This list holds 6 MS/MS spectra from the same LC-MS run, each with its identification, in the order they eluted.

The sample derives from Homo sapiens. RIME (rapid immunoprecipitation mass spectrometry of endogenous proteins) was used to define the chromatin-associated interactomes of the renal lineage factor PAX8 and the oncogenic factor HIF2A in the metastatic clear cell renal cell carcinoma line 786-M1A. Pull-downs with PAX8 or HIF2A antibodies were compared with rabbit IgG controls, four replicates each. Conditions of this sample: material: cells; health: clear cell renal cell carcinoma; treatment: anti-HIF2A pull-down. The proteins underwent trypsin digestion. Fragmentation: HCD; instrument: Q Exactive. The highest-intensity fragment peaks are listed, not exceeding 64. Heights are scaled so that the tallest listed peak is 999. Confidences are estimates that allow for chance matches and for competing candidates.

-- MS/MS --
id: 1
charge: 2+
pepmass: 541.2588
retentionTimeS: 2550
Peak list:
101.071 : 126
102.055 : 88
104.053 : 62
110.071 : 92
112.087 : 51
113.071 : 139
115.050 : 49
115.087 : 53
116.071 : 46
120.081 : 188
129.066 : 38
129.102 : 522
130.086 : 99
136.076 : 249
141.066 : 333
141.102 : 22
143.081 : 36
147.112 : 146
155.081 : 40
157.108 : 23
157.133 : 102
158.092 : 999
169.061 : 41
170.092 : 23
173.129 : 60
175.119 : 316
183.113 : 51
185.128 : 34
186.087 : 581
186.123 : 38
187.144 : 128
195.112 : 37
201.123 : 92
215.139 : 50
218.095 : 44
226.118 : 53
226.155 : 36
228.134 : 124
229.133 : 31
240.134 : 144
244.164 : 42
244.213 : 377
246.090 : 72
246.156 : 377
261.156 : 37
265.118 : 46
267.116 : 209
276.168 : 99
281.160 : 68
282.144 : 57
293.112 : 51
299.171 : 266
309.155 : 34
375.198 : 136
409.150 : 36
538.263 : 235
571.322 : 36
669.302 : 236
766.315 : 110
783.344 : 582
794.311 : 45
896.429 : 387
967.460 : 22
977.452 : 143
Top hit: NALNMYEAR
Confidence: 99%
Molecular formula: C45H72N14O15S | Backbone bonds with an ion: 8 of 8 | Species: Homo sapiens | Order not shown by the fragments: none
Marked peaks: 175.119 (y1), 246.156 (y2), 375.198 (y3), 538.263 (y4), 669.302 (y5), 783.344 (y6), 896.429 (y7), 967.460 (y8), 186.087 (b2), 299.171 (b3), 157.108 (y1-H2O), 766.315 (y6-NH3), 169.061 (b2-NH3), 281.160 (b3-H2O), 282.144 (b3-NH3), 158.092 (a2), 157.133 (internal AL-CO), 185.128 (internal AL), 218.095 (internal NM-CO), 228.134 (internal LN), 246.090 (internal NM), 265.118 (internal YE-CO), 293.112 (internal YE), 102.055 (imm. E), 104.053 (imm. M), 112.087 (imm. R-NH3), 136.076 (imm. Y)

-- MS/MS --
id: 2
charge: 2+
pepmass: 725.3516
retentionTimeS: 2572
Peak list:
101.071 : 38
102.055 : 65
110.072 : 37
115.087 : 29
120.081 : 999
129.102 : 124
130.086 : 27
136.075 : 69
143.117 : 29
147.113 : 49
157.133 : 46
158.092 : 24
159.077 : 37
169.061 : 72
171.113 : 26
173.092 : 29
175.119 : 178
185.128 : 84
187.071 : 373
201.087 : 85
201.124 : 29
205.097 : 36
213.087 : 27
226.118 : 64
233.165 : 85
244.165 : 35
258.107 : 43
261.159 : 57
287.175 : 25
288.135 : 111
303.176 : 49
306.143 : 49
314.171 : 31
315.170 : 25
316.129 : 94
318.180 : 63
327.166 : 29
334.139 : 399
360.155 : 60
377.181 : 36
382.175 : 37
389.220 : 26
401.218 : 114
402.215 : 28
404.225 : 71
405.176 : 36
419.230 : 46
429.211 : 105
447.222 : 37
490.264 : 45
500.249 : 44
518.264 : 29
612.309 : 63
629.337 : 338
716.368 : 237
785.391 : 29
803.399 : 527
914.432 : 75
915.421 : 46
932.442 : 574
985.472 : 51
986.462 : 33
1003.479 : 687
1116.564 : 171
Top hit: EGFLAESSPQTQR
Confidence: 99%
Molecular formula: C61H96N18O23 | Backbone bonds with an ion: 10 of 12 | Species: Homo sapiens | Order not shown by the fragments: E1-G2, P9-Q10
Marked peaks: 175.119 (y1), 303.176 (y2), 404.225 (y3), 629.337 (y5), 716.368 (y6), 803.399 (y7), 932.442 (y8), 1003.479 (y9), 1116.564 (y10), 187.071 (b2), 334.139 (b3), 447.222 (b4), 518.264 (b5), 158.092 (y1-NH3), 612.309 (y5-NH3), 785.391 (y7-H2O), 914.432 (y8-H2O), 915.421 (y8-NH3), 985.472 (y9-H2O), 169.061 (b2-H2O), 316.129 (b3-H2O), 429.211 (b4-H2O), 500.249 (b5-H2O), 102.055 (a1), 159.077 (a2), 306.143 (a3), 419.230 (a4), 490.264 (a5), 157.133 (internal LA-CO), 173.092 (internal AE-CO), 185.128 (internal LA), 201.087 (internal AE), 205.097 (internal GF), 226.118 (internal PQ), 233.165 (internal FL-CO), 261.159 (internal FL), 314.171 (internal LAE), 318.180 (internal GFL), 327.166 (internal PQT), 389.220 (internal GFLA), 101.071 (imm. Q), 120.081 (imm. F)

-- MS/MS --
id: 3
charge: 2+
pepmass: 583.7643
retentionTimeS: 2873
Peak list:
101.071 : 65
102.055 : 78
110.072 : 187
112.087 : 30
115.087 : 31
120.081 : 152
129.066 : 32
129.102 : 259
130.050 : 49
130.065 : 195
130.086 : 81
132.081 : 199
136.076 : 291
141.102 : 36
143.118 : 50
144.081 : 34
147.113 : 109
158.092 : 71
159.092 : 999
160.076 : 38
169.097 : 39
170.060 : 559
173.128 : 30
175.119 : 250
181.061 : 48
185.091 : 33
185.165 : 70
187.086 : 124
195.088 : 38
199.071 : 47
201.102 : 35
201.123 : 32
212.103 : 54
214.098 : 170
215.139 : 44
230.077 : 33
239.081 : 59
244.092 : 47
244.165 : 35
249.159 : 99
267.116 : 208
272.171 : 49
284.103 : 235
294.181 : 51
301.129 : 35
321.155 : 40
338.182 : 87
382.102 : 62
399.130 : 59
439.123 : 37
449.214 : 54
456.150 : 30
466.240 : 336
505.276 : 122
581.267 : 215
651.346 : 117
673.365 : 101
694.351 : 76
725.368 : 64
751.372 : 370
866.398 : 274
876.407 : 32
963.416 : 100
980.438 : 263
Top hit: WNDGLDQYR
Confidence: 99%
Molecular formula: C51H71N15O17 | Backbone bonds with an ion: 8 of 8 | Order not shown by the fragments: none
Marked peaks: 175.119 (y1), 338.182 (y2), 466.240 (y3), 581.267 (y4), 694.351 (y5), 751.372 (y6), 866.398 (y7), 980.438 (y8), 301.129 (b2), 158.092 (y1-NH3), 321.155 (y2-NH3), 449.214 (y3-NH3), 963.416 (y8-NH3), 284.103 (b2-NH3), 399.130 (b3-NH3), 456.150 (b4-NH3), 230.077 (internal ND), 244.092 (internal DQ), 101.071 (imm. Q), 112.087 (imm. R-NH3), 136.076 (imm. Y), 159.092 (imm. W)

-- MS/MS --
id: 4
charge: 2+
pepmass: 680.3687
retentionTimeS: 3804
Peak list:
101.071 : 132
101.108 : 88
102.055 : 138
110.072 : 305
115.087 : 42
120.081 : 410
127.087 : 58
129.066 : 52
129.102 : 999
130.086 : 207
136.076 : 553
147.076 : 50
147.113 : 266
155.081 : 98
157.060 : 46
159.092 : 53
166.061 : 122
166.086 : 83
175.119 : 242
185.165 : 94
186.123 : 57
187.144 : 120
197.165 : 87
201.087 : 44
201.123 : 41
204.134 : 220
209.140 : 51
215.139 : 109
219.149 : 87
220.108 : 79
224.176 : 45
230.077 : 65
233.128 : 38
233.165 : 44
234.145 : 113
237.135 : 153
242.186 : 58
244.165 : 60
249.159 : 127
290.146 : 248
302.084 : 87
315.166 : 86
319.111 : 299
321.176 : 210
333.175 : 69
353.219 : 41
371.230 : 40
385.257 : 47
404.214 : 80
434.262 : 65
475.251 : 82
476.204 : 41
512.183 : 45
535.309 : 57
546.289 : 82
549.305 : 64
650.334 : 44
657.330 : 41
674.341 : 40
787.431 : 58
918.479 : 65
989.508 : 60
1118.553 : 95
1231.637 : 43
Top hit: KLEAMLQAAAEGK
Confidence: 99%
Molecular formula: C58H102N16O19S | Backbone bonds with an ion: 12 of 12 | Species: Homo sapiens | Order not shown by the fragments: none
Marked peaks: 147.113 (y1), 204.134 (y2), 333.175 (y3), 404.214 (y4), 475.251 (y5), 546.289 (y6), 674.341 (y7), 787.431 (y8), 918.479 (y9), 989.508 (y10), 1118.553 (y11), 1231.637 (y12), 242.186 (b2), 371.230 (b3), 129.102 (y1-H2O), 130.086 (y1-NH3), 186.123 (y2-H2O), 315.166 (y3-H2O), 224.176 (b2-H2O), 353.219 (b3-H2O), 101.108 (a1), 101.071 (imm. Q), 102.055 (imm. E)

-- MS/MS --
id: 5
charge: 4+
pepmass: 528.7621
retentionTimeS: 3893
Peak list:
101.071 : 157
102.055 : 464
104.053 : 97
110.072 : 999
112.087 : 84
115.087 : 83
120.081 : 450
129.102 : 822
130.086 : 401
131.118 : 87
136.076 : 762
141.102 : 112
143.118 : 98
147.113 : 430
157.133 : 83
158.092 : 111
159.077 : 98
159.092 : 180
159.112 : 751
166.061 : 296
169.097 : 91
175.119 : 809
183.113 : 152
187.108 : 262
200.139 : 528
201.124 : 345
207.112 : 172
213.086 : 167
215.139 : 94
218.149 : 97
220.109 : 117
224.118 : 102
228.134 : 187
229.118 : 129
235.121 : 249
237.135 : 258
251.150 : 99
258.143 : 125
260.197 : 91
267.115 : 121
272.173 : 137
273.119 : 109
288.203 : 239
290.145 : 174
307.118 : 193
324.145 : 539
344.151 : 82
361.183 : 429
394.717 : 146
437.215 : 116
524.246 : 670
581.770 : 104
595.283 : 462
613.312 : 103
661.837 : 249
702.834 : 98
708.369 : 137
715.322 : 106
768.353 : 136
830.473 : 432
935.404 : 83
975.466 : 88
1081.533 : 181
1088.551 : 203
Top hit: WHSSARPPGDALELAYADR
Confidence: 90%
Molecular formula: C93H138N28O29 | Backbone bonds with an ion: 8 of 18 | Species: Homo sapiens | Order not shown by the fragments: W1-H2, S3-A11, L12-E13
Marked peaks: 175.119 (y1), 290.145 (y2), 361.183 (y3), 524.246 (y4), 595.283 (y5), 708.369 (y6), 324.145 (b2), 581.770 (b11²⁺), 702.834 (b13²⁺), 158.092 (y1-NH3), 273.119 (y2-NH3), 102.055 (imm. E), 110.072 (imm. H), 112.087 (imm. R-NH3), 136.076 (imm. Y), 159.092 (imm. W)

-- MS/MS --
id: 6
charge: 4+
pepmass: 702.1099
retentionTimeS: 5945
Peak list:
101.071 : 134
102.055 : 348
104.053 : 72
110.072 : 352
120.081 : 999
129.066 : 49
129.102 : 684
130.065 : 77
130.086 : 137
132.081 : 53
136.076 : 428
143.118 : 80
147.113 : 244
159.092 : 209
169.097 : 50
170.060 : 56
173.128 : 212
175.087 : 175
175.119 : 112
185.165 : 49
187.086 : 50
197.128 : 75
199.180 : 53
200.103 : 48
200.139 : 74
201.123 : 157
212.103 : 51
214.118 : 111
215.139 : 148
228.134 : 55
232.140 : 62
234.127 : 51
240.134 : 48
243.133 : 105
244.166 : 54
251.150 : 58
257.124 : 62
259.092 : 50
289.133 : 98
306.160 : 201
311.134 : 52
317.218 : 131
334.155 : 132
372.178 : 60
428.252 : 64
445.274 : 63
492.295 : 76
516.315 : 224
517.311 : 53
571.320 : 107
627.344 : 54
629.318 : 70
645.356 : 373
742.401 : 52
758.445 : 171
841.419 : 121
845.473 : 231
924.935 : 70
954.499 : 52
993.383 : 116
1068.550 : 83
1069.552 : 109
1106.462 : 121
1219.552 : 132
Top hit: KQDFDEDDILKELEELSLEAQGIK
Confidence: 90%
Molecular formula: C122H197N29O46 | Backbone bonds with an ion: 10 of 23 | Species: Homo sapiens | Order not shown by the fragments: K1-D8, K11-L16, G22-I23
Marked peaks: 147.113 (y1), 317.218 (y3), 445.274 (y4), 516.315 (y5), 645.356 (y6), 758.445 (y7), 845.473 (y8), 993.383 (b8), 1106.462 (b9), 1219.552 (b10), 129.102 (y1-H2O), 130.086 (y1-NH3), 428.252 (y4-NH3), 627.344 (y6-H2O), 240.134 (b2-NH3), 120.081 (b2-H2O²⁺), 257.124 (internal AQG), 372.178 (internal ELE), 101.071 (imm. Q), 102.055 (imm. E)